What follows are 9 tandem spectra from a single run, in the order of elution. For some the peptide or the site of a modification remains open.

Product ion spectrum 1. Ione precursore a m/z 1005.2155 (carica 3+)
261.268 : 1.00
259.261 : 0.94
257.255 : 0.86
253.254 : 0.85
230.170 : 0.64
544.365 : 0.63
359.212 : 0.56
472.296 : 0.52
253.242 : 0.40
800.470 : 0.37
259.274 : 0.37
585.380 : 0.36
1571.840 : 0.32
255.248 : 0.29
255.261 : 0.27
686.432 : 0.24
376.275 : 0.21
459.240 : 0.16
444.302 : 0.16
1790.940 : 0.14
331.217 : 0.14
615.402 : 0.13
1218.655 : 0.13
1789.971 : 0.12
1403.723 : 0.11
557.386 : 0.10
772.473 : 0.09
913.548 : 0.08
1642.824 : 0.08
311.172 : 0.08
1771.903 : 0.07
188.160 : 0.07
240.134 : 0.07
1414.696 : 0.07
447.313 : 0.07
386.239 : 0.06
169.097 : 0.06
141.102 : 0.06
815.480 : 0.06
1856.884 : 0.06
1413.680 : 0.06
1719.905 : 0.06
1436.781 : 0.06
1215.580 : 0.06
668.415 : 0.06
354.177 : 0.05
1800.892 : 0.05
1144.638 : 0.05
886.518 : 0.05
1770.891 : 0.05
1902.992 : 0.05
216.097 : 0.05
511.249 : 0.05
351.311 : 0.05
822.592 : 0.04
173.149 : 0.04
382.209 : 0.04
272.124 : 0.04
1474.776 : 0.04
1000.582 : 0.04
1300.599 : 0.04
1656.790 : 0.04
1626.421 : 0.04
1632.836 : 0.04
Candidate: not identified

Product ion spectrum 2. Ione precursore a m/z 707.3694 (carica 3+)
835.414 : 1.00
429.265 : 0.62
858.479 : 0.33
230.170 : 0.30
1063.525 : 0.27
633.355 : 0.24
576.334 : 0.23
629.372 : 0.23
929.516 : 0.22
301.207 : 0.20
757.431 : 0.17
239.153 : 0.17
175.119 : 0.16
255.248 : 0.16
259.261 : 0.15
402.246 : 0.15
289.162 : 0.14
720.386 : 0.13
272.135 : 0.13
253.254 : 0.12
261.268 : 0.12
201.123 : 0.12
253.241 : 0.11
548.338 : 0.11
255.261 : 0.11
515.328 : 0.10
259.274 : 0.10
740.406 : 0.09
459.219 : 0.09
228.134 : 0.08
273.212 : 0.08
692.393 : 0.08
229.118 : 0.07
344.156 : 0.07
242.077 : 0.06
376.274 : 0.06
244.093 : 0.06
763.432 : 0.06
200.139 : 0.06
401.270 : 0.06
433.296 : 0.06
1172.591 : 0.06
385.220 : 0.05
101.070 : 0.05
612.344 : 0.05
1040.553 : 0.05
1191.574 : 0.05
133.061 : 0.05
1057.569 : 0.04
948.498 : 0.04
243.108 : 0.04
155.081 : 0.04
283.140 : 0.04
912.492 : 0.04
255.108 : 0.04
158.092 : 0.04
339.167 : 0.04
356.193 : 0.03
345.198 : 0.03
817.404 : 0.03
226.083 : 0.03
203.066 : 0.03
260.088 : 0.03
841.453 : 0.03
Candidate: [TMT6plex]-AQFGSDLDQATQNLLNR
Probability: 99%
Monoisotopic mass: 2119.0861 Da
Explained intensity: 80%
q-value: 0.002
Peaks accounted for:
835.414 : 1.00 = b6
429.265 : 0.62 = b2
858.479 : 0.33 = y7
230.170 : 0.30 = tag ion
1063.525 : 0.27 = b8
633.355 : 0.24 = b4
576.334 : 0.23 = b3
629.372 : 0.23 = y5
929.516 : 0.22 = y8
301.207 : 0.20 = b1
757.431 : 0.17 = y6
239.153 : 0.17 = ?
175.119 : 0.16 = y1
255.248 : 0.16 = ?
259.261 : 0.15 = ?
402.246 : 0.15 = y3
289.162 : 0.14 = y2
720.386 : 0.13 = b5
272.135 : 0.13 = y2-NH3
253.254 : 0.12 = ?
261.268 : 0.12 = ?
201.123 : 0.12 = internal-DL-CO
253.241 : 0.11 = ?
548.338 : 0.11 = a3
255.261 : 0.11 = ?
515.328 : 0.10 = y4
259.274 : 0.10 = ?
740.406 : 0.09 = y6-NH3
459.219 : 0.09 = ?
228.134 : 0.08 = internal-NL
273.212 : 0.08 = a1
692.393 : 0.08 = a5
229.118 : 0.07 = internal-DL
344.156 : 0.07 = internal-TQN
242.077 : 0.06 = internal-GSD-H2O
376.274 : 0.06 = ?
244.093 : 0.06 = internal-DQ
763.432 : 0.06 = ?
200.139 : 0.06 = internal-NL-CO
401.270 : 0.06 = a2
433.296 : 0.06 = ?
1172.591 : 0.06 = y10
385.220 : 0.05 = y3-NH3
101.070 : 0.05 = imm Q
612.344 : 0.05 = y5-NH3
1040.553 : 0.05 = y9-NH3
1191.574 : 0.05 = b9
133.061 : 0.05 = ?
1057.569 : 0.04 = y9
948.498 : 0.04 = b7
243.108 : 0.04 = internal-QN
155.081 : 0.04 = ?
283.140 : 0.04 = ?
912.492 : 0.04 = y8-NH3
255.108 : 0.04 = ?
158.092 : 0.04 = y1-NH3
339.167 : 0.04 = ?
356.193 : 0.03 = internal-QNL
345.198 : 0.03 = ?
817.404 : 0.03 = b6-H2O
226.083 : 0.03 = ?
203.066 : 0.03 = internal-SD
260.088 : 0.03 = internal-GSD
841.453 : 0.03 = y7-NH3

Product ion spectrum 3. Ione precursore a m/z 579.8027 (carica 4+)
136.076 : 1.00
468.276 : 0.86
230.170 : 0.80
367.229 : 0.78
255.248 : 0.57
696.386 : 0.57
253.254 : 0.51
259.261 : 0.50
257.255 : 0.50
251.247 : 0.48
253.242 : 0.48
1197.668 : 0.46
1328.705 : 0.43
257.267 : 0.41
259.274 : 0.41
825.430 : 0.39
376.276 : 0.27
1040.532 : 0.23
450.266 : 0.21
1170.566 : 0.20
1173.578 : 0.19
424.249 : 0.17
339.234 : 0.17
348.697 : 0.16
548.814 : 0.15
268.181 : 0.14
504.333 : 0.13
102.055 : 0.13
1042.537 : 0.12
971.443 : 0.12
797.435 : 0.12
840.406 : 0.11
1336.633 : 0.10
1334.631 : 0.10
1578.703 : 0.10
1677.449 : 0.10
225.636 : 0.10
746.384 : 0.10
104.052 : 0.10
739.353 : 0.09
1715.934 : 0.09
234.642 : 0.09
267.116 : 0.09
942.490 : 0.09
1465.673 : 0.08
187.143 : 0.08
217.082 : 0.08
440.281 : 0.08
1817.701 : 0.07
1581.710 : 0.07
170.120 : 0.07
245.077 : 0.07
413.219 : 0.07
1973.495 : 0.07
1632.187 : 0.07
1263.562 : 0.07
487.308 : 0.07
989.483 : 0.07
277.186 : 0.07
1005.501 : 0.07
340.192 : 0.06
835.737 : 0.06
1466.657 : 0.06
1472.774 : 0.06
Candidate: [TMT6plex]-HTIDEYMTSLEQLQK[TMT6plex] plus a sodium ion in place of a proton (+21.982 Da), site not determined
Probability: 90%
Peaks accounted for:
136.076 : 1.00 = imm Y
468.276 : 0.86 = b2
230.170 : 0.80 = tag ion
367.229 : 0.78 = b1
255.248 : 0.57 = ?
696.386 : 0.57 = b4
253.254 : 0.51 = ?
259.261 : 0.50 = ?
257.255 : 0.50 = ?
251.247 : 0.48 = ?
253.242 : 0.48 = ?
1197.668 : 0.46 = y8
1328.705 : 0.43 = y9
257.267 : 0.41 = ?
259.274 : 0.41 = ?
825.430 : 0.39 = b5
376.276 : 0.27 = y1
1040.532 : 0.23 = ?
450.266 : 0.21 = b2-H2O
1170.566 : 0.20 = ?
1173.578 : 0.19 = ?
424.249 : 0.17 = ?
339.234 : 0.17 = a1
348.697 : 0.16 = b4++
548.814 : 0.15 = y7++
268.181 : 0.14 = ?
504.333 : 0.13 = y2
102.055 : 0.13 = imm E
1042.537 : 0.12 = ?
971.443 : 0.12 = ?
797.435 : 0.12 = a5
840.406 : 0.11 = ?
1336.633 : 0.10 = ?
1334.631 : 0.10 = ?
1578.703 : 0.10 = ?
1677.449 : 0.10 = ?
225.636 : 0.10 = b2-H2O++
746.384 : 0.10 = y10++
104.052 : 0.10 = imm M
739.353 : 0.09 = ?
1715.934 : 0.09 = ?
234.642 : 0.09 = b2++
267.116 : 0.09 = ?
942.490 : 0.09 = ?
1465.673 : 0.08 = ?
187.143 : 0.08 = ?
217.082 : 0.08 = internal-DE-CO
440.281 : 0.08 = a2
1817.701 : 0.07 = ?
1581.710 : 0.07 = ?
170.120 : 0.07 = ?
245.077 : 0.07 = internal-DE
413.219 : 0.07 = b5++
1973.495 : 0.07 = ?
1632.187 : 0.07 = ?
1263.562 : 0.07 = ?
487.308 : 0.07 = y2-NH3
989.483 : 0.07 = ?
277.186 : 0.07 = ?
1005.501 : 0.07 = ?
340.192 : 0.06 = ?
835.737 : 0.06 = ?
1466.657 : 0.06 = ?
1472.774 : 0.06 = ?

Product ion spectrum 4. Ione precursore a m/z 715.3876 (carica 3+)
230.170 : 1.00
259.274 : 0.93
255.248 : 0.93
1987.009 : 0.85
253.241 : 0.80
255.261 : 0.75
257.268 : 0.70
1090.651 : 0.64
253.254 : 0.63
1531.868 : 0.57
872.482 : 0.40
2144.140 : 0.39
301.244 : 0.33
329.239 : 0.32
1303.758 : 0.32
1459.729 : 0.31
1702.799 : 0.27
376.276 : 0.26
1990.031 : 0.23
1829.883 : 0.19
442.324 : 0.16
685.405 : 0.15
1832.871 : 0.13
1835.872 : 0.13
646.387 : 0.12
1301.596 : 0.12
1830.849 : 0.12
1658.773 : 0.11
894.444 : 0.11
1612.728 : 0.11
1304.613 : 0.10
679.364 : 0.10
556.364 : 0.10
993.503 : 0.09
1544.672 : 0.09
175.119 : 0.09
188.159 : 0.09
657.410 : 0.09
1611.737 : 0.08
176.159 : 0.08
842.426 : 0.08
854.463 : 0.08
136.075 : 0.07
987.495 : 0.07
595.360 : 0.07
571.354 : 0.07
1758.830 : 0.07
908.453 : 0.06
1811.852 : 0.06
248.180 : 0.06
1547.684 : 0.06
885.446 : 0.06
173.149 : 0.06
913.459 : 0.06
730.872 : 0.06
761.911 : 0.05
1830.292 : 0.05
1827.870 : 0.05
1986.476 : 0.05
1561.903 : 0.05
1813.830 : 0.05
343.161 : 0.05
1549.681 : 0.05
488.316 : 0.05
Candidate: not identified

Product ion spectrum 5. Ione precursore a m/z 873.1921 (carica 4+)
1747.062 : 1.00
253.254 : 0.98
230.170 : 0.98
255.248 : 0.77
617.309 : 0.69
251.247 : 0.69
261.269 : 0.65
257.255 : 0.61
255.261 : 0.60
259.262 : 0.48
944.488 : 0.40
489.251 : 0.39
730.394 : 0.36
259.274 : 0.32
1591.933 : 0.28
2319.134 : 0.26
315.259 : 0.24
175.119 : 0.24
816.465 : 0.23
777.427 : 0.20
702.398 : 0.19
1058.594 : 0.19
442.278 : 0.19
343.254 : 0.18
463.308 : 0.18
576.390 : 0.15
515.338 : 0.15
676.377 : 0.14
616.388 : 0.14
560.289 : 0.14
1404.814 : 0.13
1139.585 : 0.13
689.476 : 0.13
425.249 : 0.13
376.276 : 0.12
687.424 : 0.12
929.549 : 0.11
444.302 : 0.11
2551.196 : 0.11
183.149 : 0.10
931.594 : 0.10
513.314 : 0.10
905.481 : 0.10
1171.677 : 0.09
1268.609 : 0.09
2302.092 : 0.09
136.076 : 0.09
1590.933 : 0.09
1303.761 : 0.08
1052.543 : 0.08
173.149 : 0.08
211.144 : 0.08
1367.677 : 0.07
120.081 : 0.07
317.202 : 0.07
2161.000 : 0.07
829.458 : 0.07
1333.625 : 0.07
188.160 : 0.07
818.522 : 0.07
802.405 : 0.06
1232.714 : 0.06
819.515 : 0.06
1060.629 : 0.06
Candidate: [TMT6plex]-SGDAGIVDMTPSK[TMT6plex]PM[Oxidation]C[Carbamidomethyl]VESFQTYAPLGR at M+1
Probability: 65%
Close rivals: [TMT6plex]-SGDAGIVDM[Oxidation]TPSK[TMT6plex]PMC[Carbamidomethyl]VESFQTYAPLGR at M+1 (30%)
The fragments leave the site open.
Peaks accounted for, taking the likeliest candidate:
1747.062 : 1.00 = ?
253.254 : 0.98 = ?
230.170 : 0.98 = tag ion
255.248 : 0.77 = ?
617.309 : 0.69 = b5
251.247 : 0.69 = ?
261.269 : 0.65 = ?
257.255 : 0.61 = ?
255.261 : 0.60 = ?
259.262 : 0.48 = ?
944.488 : 0.40 = b8
489.251 : 0.39 = b3
730.394 : 0.36 = b6
259.274 : 0.32 = ?
1591.933 : 0.28 = ?
2319.134 : 0.26 = ?
315.259 : 0.24 = ?
175.119 : 0.24 = y1
816.465 : 0.23 = ?
777.427 : 0.20 = y7
702.398 : 0.19 = a6
1058.594 : 0.19 = ?
442.278 : 0.19 = y4
343.254 : 0.18 = ?
463.308 : 0.18 = ?
576.390 : 0.15 = ?
515.338 : 0.15 = ?
676.377 : 0.14 = y6
616.388 : 0.14 = ?
560.289 : 0.14 = b4
1404.814 : 0.13 = ?
1139.585 : 0.13 = y10
689.476 : 0.13 = ?
425.249 : 0.13 = y4-NH3
376.276 : 0.12 = ?
687.424 : 0.12 = ?
929.549 : 0.11 = ?
444.302 : 0.11 = ?
2551.196 : 0.11 = ?
183.149 : 0.10 = ?
931.594 : 0.10 = ?
513.314 : 0.10 = y5
905.481 : 0.10 = y8
1171.677 : 0.09 = ?
1268.609 : 0.09 = ?
2302.092 : 0.09 = ?
136.076 : 0.09 = imm Y
1590.933 : 0.09 = ?
1303.761 : 0.08 = ?
1052.543 : 0.08 = y9
173.149 : 0.08 = ?
211.144 : 0.08 = ?
1367.677 : 0.07 = ?
120.081 : 0.07 = imm F
317.202 : 0.07 = b1
2161.000 : 0.07 = ?
829.458 : 0.07 = b7
1333.625 : 0.07 = ?
188.160 : 0.07 = ?
818.522 : 0.07 = ?
802.405 : 0.06 = ?
1232.714 : 0.06 = ?
819.515 : 0.06 = ?
1060.629 : 0.06 = ?

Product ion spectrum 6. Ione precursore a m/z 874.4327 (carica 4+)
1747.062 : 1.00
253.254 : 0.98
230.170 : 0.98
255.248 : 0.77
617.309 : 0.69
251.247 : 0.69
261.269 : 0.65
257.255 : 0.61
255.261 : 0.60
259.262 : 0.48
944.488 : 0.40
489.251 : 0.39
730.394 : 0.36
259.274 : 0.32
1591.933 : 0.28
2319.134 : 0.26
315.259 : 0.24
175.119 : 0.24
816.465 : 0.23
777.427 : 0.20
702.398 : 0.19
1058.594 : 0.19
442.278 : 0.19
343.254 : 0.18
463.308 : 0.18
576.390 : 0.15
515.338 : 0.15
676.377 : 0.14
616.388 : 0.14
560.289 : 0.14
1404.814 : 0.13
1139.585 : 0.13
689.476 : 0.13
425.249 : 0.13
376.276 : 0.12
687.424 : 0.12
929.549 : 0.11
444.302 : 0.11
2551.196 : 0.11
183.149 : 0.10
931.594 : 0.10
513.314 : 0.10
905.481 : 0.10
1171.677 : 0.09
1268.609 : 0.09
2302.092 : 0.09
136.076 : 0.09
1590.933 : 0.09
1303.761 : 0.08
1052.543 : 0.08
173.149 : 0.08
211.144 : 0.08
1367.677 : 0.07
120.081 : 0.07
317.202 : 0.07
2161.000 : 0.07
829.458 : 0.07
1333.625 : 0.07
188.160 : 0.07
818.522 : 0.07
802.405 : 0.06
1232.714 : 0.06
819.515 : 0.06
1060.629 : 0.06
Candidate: unassigned

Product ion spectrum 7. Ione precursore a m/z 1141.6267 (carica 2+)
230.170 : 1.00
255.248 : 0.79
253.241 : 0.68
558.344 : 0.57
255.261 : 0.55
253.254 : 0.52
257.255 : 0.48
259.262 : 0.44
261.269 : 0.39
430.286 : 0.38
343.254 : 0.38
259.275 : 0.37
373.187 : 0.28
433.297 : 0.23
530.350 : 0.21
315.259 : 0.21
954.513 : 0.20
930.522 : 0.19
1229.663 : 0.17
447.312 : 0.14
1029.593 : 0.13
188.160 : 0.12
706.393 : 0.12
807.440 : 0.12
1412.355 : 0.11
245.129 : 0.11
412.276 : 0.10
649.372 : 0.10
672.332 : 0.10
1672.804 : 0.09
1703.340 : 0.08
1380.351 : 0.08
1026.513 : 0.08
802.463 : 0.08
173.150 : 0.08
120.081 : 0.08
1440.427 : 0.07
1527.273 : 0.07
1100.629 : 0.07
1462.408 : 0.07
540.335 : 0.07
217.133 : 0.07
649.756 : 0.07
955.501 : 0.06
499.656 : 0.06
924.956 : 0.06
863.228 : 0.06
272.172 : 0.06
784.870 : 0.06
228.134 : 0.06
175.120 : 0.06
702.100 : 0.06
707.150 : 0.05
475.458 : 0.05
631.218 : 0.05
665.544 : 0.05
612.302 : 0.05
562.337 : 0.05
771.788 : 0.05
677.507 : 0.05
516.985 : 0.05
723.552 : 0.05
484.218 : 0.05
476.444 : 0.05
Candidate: [TMT6plex]-LSQPFQVAEVFTGSEGK[TMT6plex]
Probability: 99%
Monoisotopic mass: 2281.2360 Da
Explained intensity: 42%
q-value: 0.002
Peaks accounted for:
230.170 : 1.00 = tag ion
255.248 : 0.79 = ?
253.241 : 0.68 = ?
558.344 : 0.57 = b3
255.261 : 0.55 = ?
253.254 : 0.52 = ?
257.255 : 0.48 = ?
259.262 : 0.44 = ?
261.269 : 0.39 = ?
430.286 : 0.38 = b2
343.254 : 0.38 = b1
259.275 : 0.37 = ?
373.187 : 0.28 = internal-QPF
433.297 : 0.23 = y2
530.350 : 0.21 = a3
315.259 : 0.21 = a1
954.513 : 0.20 = y7
930.522 : 0.19 = b6
1229.663 : 0.17 = b9
447.312 : 0.14 = ?
1029.593 : 0.13 = b7
188.160 : 0.12 = ?
706.393 : 0.12 = y5
807.440 : 0.12 = y6
1412.355 : 0.11 = ?
245.129 : 0.11 = ?
412.276 : 0.10 = b2-H2O
649.372 : 0.10 = y4
672.332 : 0.10 = internal-PFQVAE
1672.804 : 0.09 = ?
1703.340 : 0.08 = ?
1380.351 : 0.08 = ?
1026.513 : 0.08 = ?
802.463 : 0.08 = b5
173.150 : 0.08 = ?
120.081 : 0.08 = imm F
1440.427 : 0.07 = ?
1527.273 : 0.07 = ?
1100.629 : 0.07 = b8
1462.408 : 0.07 = ?
540.335 : 0.07 = b3-H2O
217.133 : 0.07 = ?
649.756 : 0.07 = ?
955.501 : 0.06 = ?
499.656 : 0.06 = ?
924.956 : 0.06 = ?
863.228 : 0.06 = ?
272.172 : 0.06 = ?
784.870 : 0.06 = ?
228.134 : 0.06 = ?
175.120 : 0.06 = ?
702.100 : 0.06 = ?
707.150 : 0.05 = ?
475.458 : 0.05 = ?
631.218 : 0.05 = ?
665.544 : 0.05 = ?
612.302 : 0.05 = ?
562.337 : 0.05 = y3
771.788 : 0.05 = ?
677.507 : 0.05 = ?
516.985 : 0.05 = ?
723.552 : 0.05 = ?
484.218 : 0.05 = ?
476.444 : 0.05 = ?

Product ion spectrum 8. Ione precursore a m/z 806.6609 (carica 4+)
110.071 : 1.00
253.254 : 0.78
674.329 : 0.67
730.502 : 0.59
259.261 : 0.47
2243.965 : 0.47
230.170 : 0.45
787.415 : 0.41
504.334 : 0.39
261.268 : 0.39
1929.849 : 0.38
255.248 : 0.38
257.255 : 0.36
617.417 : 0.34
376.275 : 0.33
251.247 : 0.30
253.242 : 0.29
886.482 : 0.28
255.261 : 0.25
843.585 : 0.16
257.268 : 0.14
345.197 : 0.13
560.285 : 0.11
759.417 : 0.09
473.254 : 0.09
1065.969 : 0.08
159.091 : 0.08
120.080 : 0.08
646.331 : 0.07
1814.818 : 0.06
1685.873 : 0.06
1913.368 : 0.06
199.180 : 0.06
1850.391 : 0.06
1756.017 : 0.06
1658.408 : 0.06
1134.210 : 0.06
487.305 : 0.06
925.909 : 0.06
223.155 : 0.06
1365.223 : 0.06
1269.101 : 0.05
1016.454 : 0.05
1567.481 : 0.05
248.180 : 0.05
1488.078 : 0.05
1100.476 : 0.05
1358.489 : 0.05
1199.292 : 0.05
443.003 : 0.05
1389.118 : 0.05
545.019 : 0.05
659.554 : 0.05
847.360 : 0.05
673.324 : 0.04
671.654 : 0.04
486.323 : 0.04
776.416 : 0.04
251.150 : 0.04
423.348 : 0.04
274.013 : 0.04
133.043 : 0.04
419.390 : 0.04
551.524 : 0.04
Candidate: [TMT6plex]-DAGSNLVIC[Carbamidomethyl]QWGFDDEANHLLLQK[TMT6plex] + a sodium ion in place of a proton (+21.982 Da) (site open)
Probability: 90%
Peaks accounted for:
110.071 : 1.00 = imm H
253.254 : 0.78 = ?
674.329 : 0.67 = b5
730.502 : 0.59 = y4
259.261 : 0.47 = ?
2243.965 : 0.47 = b18
230.170 : 0.45 = tag ion
787.415 : 0.41 = b6
504.334 : 0.39 = y2
261.268 : 0.39 = ?
1929.849 : 0.38 = b15
255.248 : 0.38 = ?
257.255 : 0.36 = ?
617.417 : 0.34 = y3
376.275 : 0.33 = y1
251.247 : 0.30 = ?
253.242 : 0.29 = ?
886.482 : 0.28 = b7
255.261 : 0.25 = ?
843.585 : 0.16 = y5
257.268 : 0.14 = ?
345.197 : 0.13 = b1
560.285 : 0.11 = b4
759.417 : 0.09 = a6
473.254 : 0.09 = b3
1065.969 : 0.08 = ?
159.091 : 0.08 = imm W
120.080 : 0.08 = imm F
646.331 : 0.07 = y14+++
1814.818 : 0.06 = b14
1685.873 : 0.06 = ?
1913.368 : 0.06 = ?
199.180 : 0.06 = ?
1850.391 : 0.06 = ?
1756.017 : 0.06 = ?
1658.408 : 0.06 = ?
1134.210 : 0.06 = ?
487.305 : 0.06 = y2-NH3
925.909 : 0.06 = ?
223.155 : 0.06 = internal-HL-CO
1365.223 : 0.06 = ?
1269.101 : 0.05 = ?
1016.454 : 0.05 = ?
1567.481 : 0.05 = ?
248.180 : 0.05 = ?
1488.078 : 0.05 = ?
1100.476 : 0.05 = ?
1358.489 : 0.05 = ?
1199.292 : 0.05 = ?
443.003 : 0.05 = ?
1389.118 : 0.05 = ?
545.019 : 0.05 = ?
659.554 : 0.05 = ?
847.360 : 0.05 = ?
673.324 : 0.04 = ?
671.654 : 0.04 = ?
486.323 : 0.04 = y2-H2O
776.416 : 0.04 = ?
251.150 : 0.04 = internal-HL
423.348 : 0.04 = ?
274.013 : 0.04 = ?
133.043 : 0.04 = imm C(cam)
419.390 : 0.04 = ?
551.524 : 0.04 = ?

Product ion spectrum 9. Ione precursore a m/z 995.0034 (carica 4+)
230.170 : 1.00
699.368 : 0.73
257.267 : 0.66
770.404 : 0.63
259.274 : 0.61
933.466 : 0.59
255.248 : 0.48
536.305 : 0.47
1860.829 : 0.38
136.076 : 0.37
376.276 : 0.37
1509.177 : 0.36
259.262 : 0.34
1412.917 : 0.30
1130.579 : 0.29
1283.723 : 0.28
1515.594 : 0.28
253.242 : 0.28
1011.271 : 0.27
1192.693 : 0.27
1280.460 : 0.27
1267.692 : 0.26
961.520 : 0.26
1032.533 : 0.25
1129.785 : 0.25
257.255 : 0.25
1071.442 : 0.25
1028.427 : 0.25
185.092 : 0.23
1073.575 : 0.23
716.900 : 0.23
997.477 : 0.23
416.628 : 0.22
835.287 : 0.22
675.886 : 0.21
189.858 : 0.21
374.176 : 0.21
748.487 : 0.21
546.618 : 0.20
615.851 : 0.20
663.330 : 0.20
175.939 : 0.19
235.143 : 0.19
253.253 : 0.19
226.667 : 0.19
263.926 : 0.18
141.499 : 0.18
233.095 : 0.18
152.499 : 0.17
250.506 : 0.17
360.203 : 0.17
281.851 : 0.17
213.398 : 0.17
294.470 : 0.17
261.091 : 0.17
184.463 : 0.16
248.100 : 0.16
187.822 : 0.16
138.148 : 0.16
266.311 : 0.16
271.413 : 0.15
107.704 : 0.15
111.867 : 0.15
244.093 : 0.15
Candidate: EMLNEVK[TMT6plex]PLISSEDNEEAMLGVSSLVYAYC[Carbamidomethyl]K[TMT6plex]
Probability: 90%
Monoisotopic mass: 3975.9925 Da
Explained intensity: 31%
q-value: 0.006
Peaks accounted for:
230.170 : 1.00 = tag ion
699.368 : 0.73 = y3
257.267 : 0.66 = ?
770.404 : 0.63 = y4
259.274 : 0.61 = ?
933.466 : 0.59 = y5
255.248 : 0.48 = ?
536.305 : 0.47 = y2
1860.829 : 0.38 = ?
136.076 : 0.37 = imm Y
376.276 : 0.37 = y1
1509.177 : 0.36 = ?
259.262 : 0.34 = ?
1412.917 : 0.30 = ?
1130.579 : 0.29 = ?
1283.723 : 0.28 = b9
1515.594 : 0.28 = ?
253.242 : 0.28 = ?
1011.271 : 0.27 = ?
1192.693 : 0.27 = ?
1280.460 : 0.27 = ?
1267.692 : 0.26 = ?
961.520 : 0.26 = ?
1032.533 : 0.25 = y6
1129.785 : 0.25 = ?
257.255 : 0.25 = ?
1071.442 : 0.25 = ?
1028.427 : 0.25 = ?
185.092 : 0.23 = ?
1073.575 : 0.23 = b7
716.900 : 0.23 = ?
997.477 : 0.23 = ?
416.628 : 0.22 = ?
835.287 : 0.22 = ?
675.886 : 0.21 = ?
189.858 : 0.21 = ?
374.176 : 0.21 = b3
748.487 : 0.21 = ?
546.618 : 0.20 = ?
615.851 : 0.20 = ?
663.330 : 0.20 = ?
175.939 : 0.19 = ?
235.143 : 0.19 = ?
253.253 : 0.19 = ?
226.667 : 0.19 = ?
263.926 : 0.18 = ?
141.499 : 0.18 = ?
233.095 : 0.18 = a2
152.499 : 0.17 = ?
250.506 : 0.17 = ?
360.203 : 0.17 = ?
281.851 : 0.17 = ?
213.398 : 0.17 = ?
294.470 : 0.17 = ?
261.091 : 0.17 = b2
184.463 : 0.16 = ?
248.100 : 0.16 = ?
187.822 : 0.16 = ?
138.148 : 0.16 = ?
266.311 : 0.16 = ?
271.413 : 0.15 = ?
107.704 : 0.15 = ?
111.867 : 0.15 = ?
244.093 : 0.15 = ?

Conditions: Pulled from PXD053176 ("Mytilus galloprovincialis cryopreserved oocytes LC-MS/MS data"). The biological material was derived from Mytilus galloprovincialis. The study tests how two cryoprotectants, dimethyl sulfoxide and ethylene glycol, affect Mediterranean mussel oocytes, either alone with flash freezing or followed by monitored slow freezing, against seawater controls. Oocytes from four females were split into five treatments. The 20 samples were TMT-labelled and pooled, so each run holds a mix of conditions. Sample conditions: material: oocytes; multiplexed conditions: seawater control, DMSO 1.5 M, ethylene glycol 1.5 M, each cryoprotectant with flash freezing or monitored slow freezing; fraction: 5. Protease: trypsin. The data come from LTQ Orbitrap Elite.